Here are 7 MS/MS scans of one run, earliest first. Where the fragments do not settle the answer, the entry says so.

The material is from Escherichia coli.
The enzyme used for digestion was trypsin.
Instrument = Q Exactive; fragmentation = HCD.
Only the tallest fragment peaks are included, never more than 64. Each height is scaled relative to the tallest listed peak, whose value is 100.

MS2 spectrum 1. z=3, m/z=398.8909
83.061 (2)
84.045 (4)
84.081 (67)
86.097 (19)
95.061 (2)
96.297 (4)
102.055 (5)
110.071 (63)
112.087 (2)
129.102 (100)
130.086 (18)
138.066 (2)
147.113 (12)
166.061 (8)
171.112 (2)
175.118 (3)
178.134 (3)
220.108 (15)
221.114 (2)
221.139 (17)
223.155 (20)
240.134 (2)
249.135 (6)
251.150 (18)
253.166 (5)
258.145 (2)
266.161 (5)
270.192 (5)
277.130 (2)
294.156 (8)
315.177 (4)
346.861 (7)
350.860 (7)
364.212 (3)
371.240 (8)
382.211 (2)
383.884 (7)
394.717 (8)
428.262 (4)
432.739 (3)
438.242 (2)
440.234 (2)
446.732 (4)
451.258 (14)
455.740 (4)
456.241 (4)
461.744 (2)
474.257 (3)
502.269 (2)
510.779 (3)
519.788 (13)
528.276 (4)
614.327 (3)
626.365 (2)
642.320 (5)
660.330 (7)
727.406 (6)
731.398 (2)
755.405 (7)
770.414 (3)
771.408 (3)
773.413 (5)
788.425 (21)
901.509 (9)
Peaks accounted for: 147.113 [y1 +K]; 474.257 [y4 +PTE]; 731.398 [y6 +TR]; 788.425 [y7 +G]; 394.717 [y7++]; 901.509 [y8 +L]; 451.258 [y8++]; 519.788 [y9++ +H]; 346.861 [y9+++]; 294.156 [b2 +(+57.02)-VH]; 130.086 [y1-NH3]; 258.145 [y2-H2O]; 456.241 [y4-H2O]; 770.414 [y7-H2O]; 510.779 [y9-H2O++]; 129.102 [a1]; 266.161 [a2]; 171.112 [int. LG]; 223.155 [int. HL-CO]; 251.150 [int. HL]; 315.177 [int. GTR]; 428.262 [int. LGTR]; 84.045 [Imm-E-H2O]; 84.081 [Imm-K-NH3]; 86.097 [Imm-L/I]; 102.055 [Imm-E]; 110.071 [Imm-H]; 112.087 [Imm-R-NH3]
Peptide: (+57.02)-VHLGTRPTEK
Match probability: 90%
Lower-ranked matches: none
Elemental formula: C51H87N17O16 | Precursor mass error: -0.7 ppm | Matched intensity: 73% | Taxon: Escherichia coli

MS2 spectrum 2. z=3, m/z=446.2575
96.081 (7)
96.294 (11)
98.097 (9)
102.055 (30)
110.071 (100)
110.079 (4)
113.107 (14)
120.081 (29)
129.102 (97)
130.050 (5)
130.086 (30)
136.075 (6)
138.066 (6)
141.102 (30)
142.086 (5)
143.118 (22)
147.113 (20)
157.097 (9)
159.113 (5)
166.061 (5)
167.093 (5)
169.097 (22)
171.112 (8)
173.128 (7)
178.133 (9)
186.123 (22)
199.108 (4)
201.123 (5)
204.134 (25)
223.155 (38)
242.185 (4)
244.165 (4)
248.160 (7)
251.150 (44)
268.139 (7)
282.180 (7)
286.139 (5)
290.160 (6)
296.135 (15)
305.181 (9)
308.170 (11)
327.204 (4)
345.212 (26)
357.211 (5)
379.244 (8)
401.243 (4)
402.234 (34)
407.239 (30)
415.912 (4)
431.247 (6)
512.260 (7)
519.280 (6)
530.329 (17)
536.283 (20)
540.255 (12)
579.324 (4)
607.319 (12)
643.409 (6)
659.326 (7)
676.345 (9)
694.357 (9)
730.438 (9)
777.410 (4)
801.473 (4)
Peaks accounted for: 147.113 [y1 +K]; 248.160 [y2 +T]; 345.212 [y3 +P]; 530.329 [y4 +K(+57.02)]; 643.409 [y5 +L]; 730.438 [y6 +S]; 801.473 [y7 +A]; 401.243 [y7++]; 251.150 [b2 +HL]; 308.170 [b3 +G]; 407.239 [b4 +V]; 536.283 [b5 +E]; 607.319 [b6 +A]; 694.357 [b7 +S]; 129.102 [y1-H2O]; 130.086 [y1-NH3]; 327.204 [y3-H2O]; 357.211 [y6-NH3++]; 290.160 [b3-H2O]; 676.345 [b7-H2O]; 223.155 [a2]; 379.244 [a4]; 579.324 [a6]; 143.118 [int. LG-CO]; 157.097 [int. GV]; 171.112 [int. LG]; 173.128 [int. SL-CO]; 199.108 [int. PT]; 201.123 [int. SL]; 286.139 [int. GVE]; 102.055 [Imm-E]; 110.071 [Imm-H]
Peptide: HLGVEASLK(+57.02)PTK
Match probability: 75%
Lower-ranked matches: none

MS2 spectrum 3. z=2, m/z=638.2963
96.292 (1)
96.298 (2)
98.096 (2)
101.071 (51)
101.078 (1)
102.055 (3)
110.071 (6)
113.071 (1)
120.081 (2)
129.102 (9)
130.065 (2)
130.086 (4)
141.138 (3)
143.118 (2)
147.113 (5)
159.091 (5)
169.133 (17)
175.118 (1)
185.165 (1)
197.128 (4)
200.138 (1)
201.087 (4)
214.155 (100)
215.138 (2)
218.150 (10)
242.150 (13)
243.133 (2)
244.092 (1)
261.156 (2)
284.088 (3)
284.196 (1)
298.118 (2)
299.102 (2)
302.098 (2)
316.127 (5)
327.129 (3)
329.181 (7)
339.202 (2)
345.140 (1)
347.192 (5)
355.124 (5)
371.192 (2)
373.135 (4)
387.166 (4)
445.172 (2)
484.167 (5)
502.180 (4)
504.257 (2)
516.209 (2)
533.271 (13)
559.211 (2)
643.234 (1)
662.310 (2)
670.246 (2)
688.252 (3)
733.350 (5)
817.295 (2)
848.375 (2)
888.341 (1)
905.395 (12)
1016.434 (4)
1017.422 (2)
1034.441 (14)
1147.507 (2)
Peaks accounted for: 147.113 [y1 +K]; 218.150 [y2 +A]; 347.192 [y3 +E]; 533.271 [y4 +W]; 662.310 [y5 +E]; 733.350 [y6 +A]; 848.375 [y7 +D]; 905.395 [y8 +G]; 1034.441 [y9 +E]; 242.150 [b2 +(+57.02)-AL]; 371.192 [b3 +E]; 129.102 [y1-H2O]; 130.086 [y1-NH3]; 200.138 [y2-H2O]; 329.181 [y3-H2O]; 1016.434 [y9-H2O]; 1017.422 [y9-NH3]; 101.071 [a1]; 214.155 [a2]; 201.087 [int. AE]; 215.138 [int. LE-CO]; 243.133 [int. LE]; 244.092 [int. GDA]; 284.088 [int. EGD-H2O]; 298.118 [int. EW-H2O]; 302.098 [int. EGD]; 316.127 [int. EW]; 373.135 [int. EGDA]; 387.166 [int. AEW]; 445.172 [int. EWE]; 516.209 [int. AEWE]; 102.055 [Imm-E]; 159.091 [Imm-W]
Peptide: (+57.02)-ALEGDAEWEAK
Match probability: 70%
Lower-ranked matches: none

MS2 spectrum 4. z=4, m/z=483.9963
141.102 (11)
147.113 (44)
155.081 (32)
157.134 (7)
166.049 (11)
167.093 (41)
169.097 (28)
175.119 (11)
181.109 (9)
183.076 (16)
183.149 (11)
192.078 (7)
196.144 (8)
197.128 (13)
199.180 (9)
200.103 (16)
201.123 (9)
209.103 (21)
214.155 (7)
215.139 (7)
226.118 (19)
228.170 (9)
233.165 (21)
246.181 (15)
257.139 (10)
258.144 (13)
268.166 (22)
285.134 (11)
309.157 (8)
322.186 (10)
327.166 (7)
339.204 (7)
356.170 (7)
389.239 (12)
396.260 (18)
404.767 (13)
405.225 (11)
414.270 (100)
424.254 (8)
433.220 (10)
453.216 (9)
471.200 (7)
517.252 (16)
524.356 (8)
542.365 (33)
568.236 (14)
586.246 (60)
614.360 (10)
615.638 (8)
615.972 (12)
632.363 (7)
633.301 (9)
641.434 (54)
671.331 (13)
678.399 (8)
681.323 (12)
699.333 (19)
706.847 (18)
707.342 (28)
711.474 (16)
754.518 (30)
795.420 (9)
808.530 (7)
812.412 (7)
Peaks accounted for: 147.113 [y1 +K]; 389.239 [y3 +LE]; 632.363 [y5 +KD]; 795.420 [y6 +Y]; 706.847 [y10++]; 517.252 [y11+++ +H]; 200.103 [b2 +AQ]; 258.144 [y2-H2O]; 183.076 [b2-NH3]
Peptide: AQIAHFFEH(+57.02)YKDLEK
Match probability: 60%
Lower-ranked matches: AQIAHFFE(+57.02)HYKDLEK (5%)
The fragments leave the site open.

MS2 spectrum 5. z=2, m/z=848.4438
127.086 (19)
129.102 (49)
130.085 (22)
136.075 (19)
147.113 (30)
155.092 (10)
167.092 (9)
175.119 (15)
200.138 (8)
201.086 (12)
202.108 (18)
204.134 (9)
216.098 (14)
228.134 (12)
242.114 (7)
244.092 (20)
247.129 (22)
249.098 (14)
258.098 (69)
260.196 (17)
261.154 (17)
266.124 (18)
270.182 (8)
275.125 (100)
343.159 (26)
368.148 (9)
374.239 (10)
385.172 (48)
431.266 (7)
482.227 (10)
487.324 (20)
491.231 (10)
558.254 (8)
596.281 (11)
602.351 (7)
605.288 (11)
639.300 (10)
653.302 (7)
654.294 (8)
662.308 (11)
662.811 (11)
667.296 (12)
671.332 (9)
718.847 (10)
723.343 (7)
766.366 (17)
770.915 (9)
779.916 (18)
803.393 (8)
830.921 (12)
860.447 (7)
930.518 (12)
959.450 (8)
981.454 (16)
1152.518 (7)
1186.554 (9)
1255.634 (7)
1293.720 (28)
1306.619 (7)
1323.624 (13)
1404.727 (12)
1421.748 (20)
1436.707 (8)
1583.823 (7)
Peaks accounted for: 147.113 [y1 +K]; 260.196 [y2 +I]; 487.324 [y4 +NL]; 602.351 [y5 +N(+0.98)]; 930.518 [y8 +TNL]; 1293.720 [y11 +TYV]; 1421.748 [y12 +Q]; 779.916 [y13++ +H]; 275.125 [b2 +HH]; 667.296 [b5 +QTY]; 766.366 [b6 +V]; 981.454 [b8 +TN]; 491.231 [b8++]; 605.288 [b10++ +LN(+0.98)]; 1323.624 [b11 +N]; 662.308 [b11++]; 1436.707 [b12 +L]; 718.847 [b12++]; 129.102 [y1-H2O]; 130.085 [y1-NH3]; 1404.727 [y12-NH3]; 770.915 [y13-H2O++]; 385.172 [b3-H2O]; 482.227 [b8-H2O++]; 596.281 [b10-H2O++]; 653.302 [b11-H2O++]; 247.129 [a2]; 639.300 [a5]; 200.138 [int. NL-CO]; 216.098 [int. TN]; 228.134 [int. NL]; 266.124 [int. HQ]; 343.159 [int. NLN(+0.98)]; 136.075 [Imm-Y]; 662.811 [b11++ M+1]
Peptide: HHQTYVTNLN(+0.98)NLIK
Match probability: 98%
Lower-ranked matches: none
Elemental formula: C75H118N22O23 | Precursor mass error: -0.6 ppm | Matched intensity: 65% | Taxon: Escherichia coli

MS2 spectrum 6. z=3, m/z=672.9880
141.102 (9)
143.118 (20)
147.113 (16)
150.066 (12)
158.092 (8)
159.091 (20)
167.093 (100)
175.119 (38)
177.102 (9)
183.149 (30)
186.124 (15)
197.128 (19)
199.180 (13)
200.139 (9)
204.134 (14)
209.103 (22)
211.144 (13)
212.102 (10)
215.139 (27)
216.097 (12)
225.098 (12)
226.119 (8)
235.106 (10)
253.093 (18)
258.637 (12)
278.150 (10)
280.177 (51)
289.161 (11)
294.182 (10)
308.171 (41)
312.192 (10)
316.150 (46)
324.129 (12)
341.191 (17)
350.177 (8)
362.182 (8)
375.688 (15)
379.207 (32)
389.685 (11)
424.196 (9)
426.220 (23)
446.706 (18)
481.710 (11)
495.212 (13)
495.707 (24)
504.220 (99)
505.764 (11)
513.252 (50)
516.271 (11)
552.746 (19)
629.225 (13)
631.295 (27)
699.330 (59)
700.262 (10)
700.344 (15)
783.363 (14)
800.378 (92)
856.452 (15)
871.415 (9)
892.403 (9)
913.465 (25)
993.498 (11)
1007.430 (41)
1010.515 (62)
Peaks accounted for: 175.119 [y1 +R]; 289.161 [y2 +N]; 426.220 [y3 +H]; 513.252 [y4 +S]; 699.330 [y5 +W]; 800.378 [y6 +T]; 913.465 [y7 +L]; 1010.515 [y8 +P]; 505.764 [y8++]; 308.171 [b2 +(+57.02)-HI]; 379.207 [b3 +A]; 516.271 [b4 +H]; 258.637 [b4++]; 631.295 [b5 +D]; 316.150 [b5++]; 389.685 [b6++ +F]; 892.403 [b7 +N]; 446.706 [b7++]; 1007.430 [b8 +D]; 504.220 [b8++]; 552.746 [b9++ +P]; 158.092 [y1-NH3]; 993.498 [y8-NH3]; 495.212 [b8-H2O++]; 495.707 [b8-NH3++]; 167.093 [a1]; 280.177 [a2]; 183.149 [int. PL-CO]; 197.128 [int. LT-H2O]; 209.103 [int. AH]; 211.144 [int. PL]; 215.139 [int. LT]; 225.098 [int. SH]; 253.093 [int. HD]; 294.182 [int. PLT-H2O]; 312.192 [int. PLT]; 324.129 [int. AHD]; 159.091 [Imm-W]
Peptide: (+57.02)-HIAHDFNDPLTWSHNR
Match probability: 50%
Lower-ranked matches: H(+57.02)IAHDFNDPLTWSHNR (20%)
The fragments leave the site open.

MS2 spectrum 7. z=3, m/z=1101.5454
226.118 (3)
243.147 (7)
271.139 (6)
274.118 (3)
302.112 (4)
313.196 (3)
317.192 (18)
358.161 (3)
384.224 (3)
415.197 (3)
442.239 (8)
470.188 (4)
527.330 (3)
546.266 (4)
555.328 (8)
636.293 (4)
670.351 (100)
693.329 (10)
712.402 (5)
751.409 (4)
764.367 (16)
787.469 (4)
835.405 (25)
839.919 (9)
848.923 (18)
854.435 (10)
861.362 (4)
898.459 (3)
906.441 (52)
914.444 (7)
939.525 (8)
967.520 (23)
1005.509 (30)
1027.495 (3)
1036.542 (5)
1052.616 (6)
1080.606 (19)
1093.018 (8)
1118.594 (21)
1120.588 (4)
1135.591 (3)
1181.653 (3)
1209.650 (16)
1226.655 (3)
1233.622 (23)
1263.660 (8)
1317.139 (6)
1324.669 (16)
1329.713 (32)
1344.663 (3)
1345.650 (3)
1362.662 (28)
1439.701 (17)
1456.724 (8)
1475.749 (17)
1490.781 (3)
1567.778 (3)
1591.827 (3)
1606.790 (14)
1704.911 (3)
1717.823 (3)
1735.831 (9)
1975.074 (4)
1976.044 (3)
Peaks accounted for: 317.192 [y3 +AAR]; 546.266 [y5 +ND]; 693.329 [y6 +F]; 764.367 [y7 +A]; 835.405 [y8 +A]; 906.441 [y9 +A]; 1005.509 [y10 +V]; 1118.594 [y11 +L]; 1233.622 [y12 +D]; 1362.662 [y13 +E]; 1475.749 [y14 +L]; 1606.790 [y15 +M]; 1735.831 [y16 +E]; 1317.139 [y24++]; 313.196 [b2 +(+57.02)-RV]; 442.239 [b3 +E]; 555.328 [b4 +I]; 670.351 [b5 +D]; 854.435 [b7 +PS]; 967.520 [b8 +L]; 1080.606 [b9 +L]; 1209.650 [b10 +E]; 1324.669 [b11 +D]; 1439.701 [b12 +D]; 848.923 [b14++ +KE]; 914.444 [b15++ +M]; 1093.018 [b18++ +LED]; 415.197 [y4-NH3]; 1344.663 [y13-H2O]; 1717.823 [y16-H2O]; 839.919 [b14-H2O++]; 527.330 [a4]; 939.525 [a8]; 1181.653 [a10]; 358.161 [int. EID]
Peptide: (+57.02)-RVEIDPSLLEDDKEMLEDLVAAAFNDAAR
Match probability: 65%
Lower-ranked matches: none